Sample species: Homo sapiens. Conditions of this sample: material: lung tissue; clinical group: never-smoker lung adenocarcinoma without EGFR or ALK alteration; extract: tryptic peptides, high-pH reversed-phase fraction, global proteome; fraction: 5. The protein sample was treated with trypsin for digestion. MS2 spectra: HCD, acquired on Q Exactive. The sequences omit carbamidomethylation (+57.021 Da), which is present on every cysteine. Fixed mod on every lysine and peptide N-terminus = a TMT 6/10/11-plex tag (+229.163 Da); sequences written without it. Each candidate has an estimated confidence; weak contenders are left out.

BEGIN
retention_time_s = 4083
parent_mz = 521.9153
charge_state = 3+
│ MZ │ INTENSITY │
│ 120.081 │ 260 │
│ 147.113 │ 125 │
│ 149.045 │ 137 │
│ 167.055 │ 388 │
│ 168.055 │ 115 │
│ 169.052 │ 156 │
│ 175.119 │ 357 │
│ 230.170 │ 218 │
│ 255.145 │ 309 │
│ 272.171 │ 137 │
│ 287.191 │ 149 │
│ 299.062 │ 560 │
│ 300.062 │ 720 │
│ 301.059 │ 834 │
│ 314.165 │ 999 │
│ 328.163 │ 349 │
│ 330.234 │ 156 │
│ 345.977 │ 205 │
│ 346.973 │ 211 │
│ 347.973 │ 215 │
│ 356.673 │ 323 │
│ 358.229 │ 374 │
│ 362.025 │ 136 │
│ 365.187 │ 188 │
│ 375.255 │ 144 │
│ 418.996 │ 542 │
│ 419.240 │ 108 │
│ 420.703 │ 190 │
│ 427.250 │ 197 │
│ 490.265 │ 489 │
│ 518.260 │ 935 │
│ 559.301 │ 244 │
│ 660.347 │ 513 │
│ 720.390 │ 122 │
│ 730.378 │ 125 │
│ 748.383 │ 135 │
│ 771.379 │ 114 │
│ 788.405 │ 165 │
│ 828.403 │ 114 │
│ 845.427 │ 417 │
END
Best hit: GACHGQTGM(ox)FPR
Reliability: 99%
Modified residues: oxidation on M9
Elemental formula: C62[13C]4H103N20[15N]O19S2
Theoretical neutral mass: 1562.7285 Da
Mass error: -2.8 ppm
Bond coverage: 9 of 11
Source protein: Growth factor receptor-bound protein 2 (GRB2, P62993)
Taxon: Homo sapiens
Order not fixed by the main ion series: T7-M9
Peak annotations:
| m/z | ion |
|---|---|
| 120.08 | Imm-F |
| 175.12 | y1 |
| 230.17 | tag ion |
| 255.15 | y2-NH3 |
| 272.17 | y2 |
| 287.19 | b1 |
| 328.16 | b4++ |
| 330.23 | a2 |
| 356.67 | b5++ |
| 358.23 | b2 |
| 419.24 | y3 |
| 420.70 | b6++ |
| 490.27 | a3 |
| 518.26 | b3 |
| 559.30 | y5-CH4SO |
| 660.35 | y6-CH4SO |
| 788.41 | y7-CH4SO |
| 845.43 | y8-CH4SO |